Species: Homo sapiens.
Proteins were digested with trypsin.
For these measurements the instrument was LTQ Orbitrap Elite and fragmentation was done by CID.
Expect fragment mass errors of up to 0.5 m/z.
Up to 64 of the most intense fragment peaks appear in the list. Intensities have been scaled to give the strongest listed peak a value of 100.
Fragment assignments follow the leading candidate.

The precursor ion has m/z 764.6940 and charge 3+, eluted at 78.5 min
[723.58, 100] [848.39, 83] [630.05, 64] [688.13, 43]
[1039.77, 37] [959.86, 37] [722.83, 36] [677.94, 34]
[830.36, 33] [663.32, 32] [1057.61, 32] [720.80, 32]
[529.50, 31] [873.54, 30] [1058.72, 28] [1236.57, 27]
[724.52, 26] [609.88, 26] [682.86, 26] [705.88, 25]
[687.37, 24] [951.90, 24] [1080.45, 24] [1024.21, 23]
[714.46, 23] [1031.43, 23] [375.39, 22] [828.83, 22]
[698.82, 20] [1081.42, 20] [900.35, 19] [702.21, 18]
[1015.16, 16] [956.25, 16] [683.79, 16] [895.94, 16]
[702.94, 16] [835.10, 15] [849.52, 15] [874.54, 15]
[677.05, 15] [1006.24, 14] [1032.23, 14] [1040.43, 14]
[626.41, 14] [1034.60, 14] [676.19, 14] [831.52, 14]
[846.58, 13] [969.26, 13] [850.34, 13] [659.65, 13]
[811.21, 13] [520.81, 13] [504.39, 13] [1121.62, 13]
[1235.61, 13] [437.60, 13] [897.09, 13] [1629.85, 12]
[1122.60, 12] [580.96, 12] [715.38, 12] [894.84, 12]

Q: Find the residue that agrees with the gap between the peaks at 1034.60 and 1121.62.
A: Gap 87.02: serine (S), residue mass 87.03.

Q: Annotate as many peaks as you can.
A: 663.32 = y5 | 873.54 = y7 | 1057.61 = y9 | 529.50 = y9^2 | 630.05 = y11^2 | 722.83 = y12^2 | 894.84 = y16^2 | 1039.77 = y18^2 | 504.39 = b4 | 848.39 = b8 | 1034.60 = b9 | 1121.62 = b10 | 1235.61 = b11 | 1629.85 = b15 | 1080.45 = b19^2 | 1040.43 = y9-NH3 | 830.36 = b8-H2O | 375.39 = y3 or b3 | 959.86 = y17^2 or b17^2 | 831.52 = b8-H2O+i | 849.52 = b8+i | 874.54 = y7+i

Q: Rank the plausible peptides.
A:
* TIC(cam)ESSGIWSNPSPIC(cam)QKLD, almost certain, 99%

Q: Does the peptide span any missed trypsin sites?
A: It contains 1, located after K18.

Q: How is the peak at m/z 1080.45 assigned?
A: Ion: b19^2. m/z: 1080.45. Corresponds to the first 19 residues (TICESSGIWSNPSPICQKL), charge 2+.